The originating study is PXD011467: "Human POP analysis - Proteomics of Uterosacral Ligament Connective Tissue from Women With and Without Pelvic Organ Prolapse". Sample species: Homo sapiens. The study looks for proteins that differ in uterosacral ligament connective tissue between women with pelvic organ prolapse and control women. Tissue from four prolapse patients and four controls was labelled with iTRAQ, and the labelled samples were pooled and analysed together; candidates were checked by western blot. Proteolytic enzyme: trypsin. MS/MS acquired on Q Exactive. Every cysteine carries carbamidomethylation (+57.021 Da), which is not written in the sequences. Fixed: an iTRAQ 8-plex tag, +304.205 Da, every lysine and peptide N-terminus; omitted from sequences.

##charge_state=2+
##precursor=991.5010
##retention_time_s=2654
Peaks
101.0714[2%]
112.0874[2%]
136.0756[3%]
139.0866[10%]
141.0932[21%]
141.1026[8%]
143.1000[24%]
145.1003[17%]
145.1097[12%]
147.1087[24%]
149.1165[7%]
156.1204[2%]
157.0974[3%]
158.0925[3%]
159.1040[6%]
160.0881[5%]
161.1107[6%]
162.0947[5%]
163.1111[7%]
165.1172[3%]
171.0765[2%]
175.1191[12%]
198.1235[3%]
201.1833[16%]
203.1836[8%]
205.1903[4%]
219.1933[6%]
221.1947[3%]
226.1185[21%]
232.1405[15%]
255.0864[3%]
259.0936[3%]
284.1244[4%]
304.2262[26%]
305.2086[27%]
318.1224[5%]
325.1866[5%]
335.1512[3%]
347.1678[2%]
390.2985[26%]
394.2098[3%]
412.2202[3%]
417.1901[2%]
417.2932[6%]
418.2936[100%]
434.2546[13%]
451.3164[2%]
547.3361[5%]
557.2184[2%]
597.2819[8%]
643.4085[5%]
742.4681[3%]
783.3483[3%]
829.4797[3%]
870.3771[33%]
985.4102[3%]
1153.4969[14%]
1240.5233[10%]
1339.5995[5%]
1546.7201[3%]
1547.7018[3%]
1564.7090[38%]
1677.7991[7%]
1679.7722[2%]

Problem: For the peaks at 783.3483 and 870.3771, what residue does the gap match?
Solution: The peaks are 87.0288 apart, matching serine (S) with residue mass 87.0320.

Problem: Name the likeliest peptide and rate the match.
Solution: LPQVSPADSGEYVCR 99%

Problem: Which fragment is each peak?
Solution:
Imm-Q	101.07
Imm-R-NH3	112.09
Imm-Y	136.08
y1-NH3	158.09
y1	175.12
int. PQ-CO	198.12
int. PQ	226.12
int. PAD	284.12
y2-NH3	318.12
int. PQV	325.19
y2	335.15
a1	390.30
int. PQVS	412.22
y3-NH3	417.19
b1	418.29
int. PADSGE	557.22
y4	597.28
b3	643.41
b4	742.47
y6	783.35
y7	870.38
y8	985.41
y10	1153.50
y11	1240.52
y12	1339.60
y14-H2O	1546.72
y14-NH3	1547.70
y14	1564.71

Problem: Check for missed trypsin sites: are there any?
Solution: No, none.

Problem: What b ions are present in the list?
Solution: b1, b3 and b4.

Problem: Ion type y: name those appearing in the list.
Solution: y1, y2, y4, y6, y7, y8, y10, y11, y12 and y14.

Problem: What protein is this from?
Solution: Basement membrane-specific heparan sulfate proteoglycan core protein (HSPG2, P98160), residues 2104 to 2118.